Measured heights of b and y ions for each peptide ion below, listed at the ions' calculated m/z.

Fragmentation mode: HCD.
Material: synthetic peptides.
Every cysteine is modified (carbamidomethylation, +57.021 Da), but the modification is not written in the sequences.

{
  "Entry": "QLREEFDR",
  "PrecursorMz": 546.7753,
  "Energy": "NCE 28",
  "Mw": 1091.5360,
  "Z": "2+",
  "ms2": [[175.12,100,"y1"],[242.15,2,"b2"],[290.15,4,"y2"],[398.25,5,"b3"],[426.20,4,"y6(2+)"],[437.21,20,"y3"],[482.75,5,"y7(2+)"],[527.29,5,"b4"],[566.26,13,"y4"],[656.34,17,"b5"],[695.30,14,"y5"],[803.40,5,"b6"],[918.43,87,"b7"]]
}

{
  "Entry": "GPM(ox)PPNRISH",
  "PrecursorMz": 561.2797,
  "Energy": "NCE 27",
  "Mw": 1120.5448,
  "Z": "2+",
  "ms2": [[155.08,4,"b2"],[156.08,17,"y1"],[243.11,7,"y2"],[302.12,13,"b3"],[399.17,2,"b4"],[410.72,14,"y7(2+)"],[483.74,3,"b9(2+)"],[484.24,9,"y8(2+)"],[532.77,6,"y9(2+)"],[723.39,10,"y6"],[766.37,2,"b7"],[820.44,100,"y7"],[879.45,6,"b8"],[966.48,13,"b9"],[967.48,15,"y8"]]
}

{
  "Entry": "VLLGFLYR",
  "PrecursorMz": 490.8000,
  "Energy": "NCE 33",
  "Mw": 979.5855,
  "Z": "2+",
  "ms2": [[175.12,6,"y1"],[213.16,29,"b2"],[338.18,3,"y2"],[451.27,6,"y3"],[598.33,10,"y4"],[655.36,59,"y5"],[768.44,100,"y6"],[881.52,14,"y7"]]
}

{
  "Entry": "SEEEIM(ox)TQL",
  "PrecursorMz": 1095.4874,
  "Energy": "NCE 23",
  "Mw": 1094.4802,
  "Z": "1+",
  "ms2": [[217.08,2,"b2"],[260.16,6,"y2"],[346.12,3,"b3"],[361.21,8,"y3"],[475.17,19,"b4"],[508.24,83,"y4"],[588.25,39,"b5"],[621.33,29,"y5"],[735.29,81,"b6"],[750.37,7,"y6"],[836.33,62,"b7"],[879.41,12,"y7"],[964.39,100,"b8"]]
}

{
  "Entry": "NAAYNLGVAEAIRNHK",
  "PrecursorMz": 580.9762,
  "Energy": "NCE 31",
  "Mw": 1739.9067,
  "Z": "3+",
  "ms2": [[147.11,94,"y1"],[186.09,85,"b2"],[257.12,42,"b3"],[284.17,6,"y2"],[469.76,15,"y8(2+)"],[519.30,18,"y9(2+)"],[547.81,58,"y10(2+)"],[554.32,15,"y4"],[604.35,39,"y11(2+)"],[661.37,67,"y12(2+)"],[738.44,24,"y6"],[742.90,97,"y13(2+)"],[778.42,100,"y14(2+)"],[813.94,45,"y15(2+)"],[867.48,21,"y7"],[938.52,55,"y8"],[1037.59,6,"y9"],[1094.61,30,"y10"]]
}

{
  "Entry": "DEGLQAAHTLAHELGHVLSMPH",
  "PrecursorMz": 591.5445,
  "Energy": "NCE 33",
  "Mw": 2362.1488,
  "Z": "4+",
  "ms2": [[156.08,44,"y1"],[245.08,72,"b2"],[253.13,100,"y2"],[302.10,65,"b3"],[384.17,6,"y3"],[410.71,10,"y7(2+)"],[415.18,6,"b4"],[419.55,3,"y11(3+)"],[439.22,6,"y8(2+)"],[471.20,13,"y4"],[495.76,5,"y9(2+)"],[554.28,6,"b11(2+)"],[560.28,16,"y10(2+)"],[560.94,6,"b16(3+)"],[583.97,7,"y16(3+)"],[584.29,27,"y5"],[607.65,17,"y17(3+)"],[628.81,5,"y11(2+)"],[650.33,15,"y18(3+)"],[664.33,5,"y12(2+)"],[683.35,10,"y6"],[688.03,5,"y19(3+)"],[707.03,38,"y20(3+)"],[720.87,4,"y13(2+)"],[771.40,8,"y14(2+)"],[820.41,2,"y7"],[839.93,8,"y15(2+)"],[840.91,6,"b16(2+)"],[875.45,4,"y16(2+)"],[877.43,5,"y8"],[910.96,5,"y17(2+)"],[974.99,1,"y18(2+)"],[990.52,3,"y9"],[1119.56,1,"y10"]]
}

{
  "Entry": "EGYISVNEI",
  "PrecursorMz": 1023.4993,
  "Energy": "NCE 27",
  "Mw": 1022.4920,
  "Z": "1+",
  "ms2": [[187.07,11,"b2"],[350.13,100,"b3"],[375.19,36,"y3"],[463.22,23,"b4"],[474.26,13,"y4"],[550.25,21,"b5"],[561.29,22,"y5"],[649.32,18,"b6"],[674.37,10,"y6"],[763.36,11,"b7"],[892.40,21,"b8"]]
}

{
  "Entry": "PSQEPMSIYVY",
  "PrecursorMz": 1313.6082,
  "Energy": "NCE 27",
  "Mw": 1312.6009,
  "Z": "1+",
  "ms2": [[185.09,2,"b2"],[313.15,17,"b3"],[442.19,100,"b4"],[539.25,14,"b5"],[670.29,51,"b6"],[757.32,61,"b7"],[870.40,80,"b8"],[872.42,70,"y7"],[1001.46,5,"y8"],[1033.47,74,"b9"],[1132.53,65,"b10"]]
}

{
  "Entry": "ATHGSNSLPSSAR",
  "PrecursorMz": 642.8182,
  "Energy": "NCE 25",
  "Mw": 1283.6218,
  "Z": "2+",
  "ms2": [[310.15,18,"b3"],[367.17,5,"b4"],[517.27,23,"y5"],[556.78,100,"y11(2+)"],[607.30,9,"y12(2+)"],[717.39,5,"y7"],[768.36,9,"b8"],[831.43,5,"y8"],[918.46,9,"y9"],[975.49,36,"y10"]]
}

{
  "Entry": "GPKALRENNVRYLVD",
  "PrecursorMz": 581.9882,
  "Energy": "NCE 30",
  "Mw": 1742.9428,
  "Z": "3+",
  "ms2": [[134.04,20,"y1"],[155.08,13,"b2"],[233.11,11,"y2"],[283.18,6,"b3"],[354.21,9,"b4"],[618.35,5,"b11(2+)"],[639.33,5,"y10(2+)"],[665.36,9,"y5"],[695.88,29,"y11(2+)"],[699.88,6,"b12(2+)"],[731.39,100,"y12(2+)"],[756.43,34,"b13(2+)"],[795.44,70,"y13(2+)"],[805.96,21,"b14(2+)"]]
}

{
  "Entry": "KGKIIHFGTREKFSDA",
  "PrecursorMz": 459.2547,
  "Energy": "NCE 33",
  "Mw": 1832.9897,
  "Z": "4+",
  "ms2": [[186.12,85,"b2"],[205.08,56,"y2"],[292.11,8,"y3"],[314.22,10,"b3"],[339.23,19,"b6(2+)"],[412.76,4,"b7(2+)"],[423.25,8,"b11(3+)"],[427.30,8,"b4"],[432.21,35,"y11(3+)"],[439.18,4,"y4"],[465.95,4,"b12(3+)"],[469.91,6,"y12(3+)"],[477.24,10,"y8(2+)"],[505.75,29,"y9(2+)"],[507.60,6,"y13(3+)"],[514.97,8,"b13(3+)"],[540.39,6,"b5"],[543.98,23,"b14(3+)"],[550.30,8,"y14(3+)"],[569.31,67,"y15(3+)"],[579.28,94,"y10(2+)"],[582.32,21,"b15(3+)"],[634.37,12,"b11(2+)"],[647.81,100,"y11(2+)"],[677.45,8,"b6"],[704.35,46,"y12(2+)"],[760.90,35,"y13(2+)"],[1010.49,19,"y9"],[1157.56,19,"y10"],[1294.62,4,"y11"]]
}

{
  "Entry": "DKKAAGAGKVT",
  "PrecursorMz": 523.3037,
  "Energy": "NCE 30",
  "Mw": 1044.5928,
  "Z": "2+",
  "ms2": [[120.07,10,"y1"],[219.13,16,"y2"],[244.13,15,"b2"],[372.22,8,"b3"],[401.74,11,"y9(2+)"],[414.24,51,"b9(2+)"],[443.26,9,"b4"],[463.77,100,"b10(2+)"],[465.79,34,"y10(2+)"],[514.30,21,"b5"],[532.31,8,"y6"],[603.35,10,"y7"],[642.36,7,"b7"],[674.38,23,"y8"],[699.38,5,"b8"],[802.48,20,"y9"],[827.47,22,"b9"]]
}